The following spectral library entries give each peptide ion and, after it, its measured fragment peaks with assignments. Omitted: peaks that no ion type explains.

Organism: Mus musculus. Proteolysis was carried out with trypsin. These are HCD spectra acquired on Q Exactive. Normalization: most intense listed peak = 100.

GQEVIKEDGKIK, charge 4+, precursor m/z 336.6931
102.055/6 <E immonium>
129.102/100 <y1-H2O>
130.086/16 <y1-NH3>
147.113/22 <y1>
169.061/11 <b2-NH3>
186.087/12 <b2>
223.160/70 <y4²⁺>
242.186/8 <y2-H2O>
260.196/15 <y2>
298.103/6 <b3-NH3>
310.859/6 <y8³⁺>
373.171/7 <internal KED>
400.730/13 <y7-NH3²⁺>
409.242/28 <y7²⁺>
445.314/8 <y4>
465.784/27 <y8²⁺>
486.254/6 <internal IKED>
515.316/7 <y9²⁺>
671.370/6 <y6-H2O>
689.379/14 <y6>
Est. probability: 0.99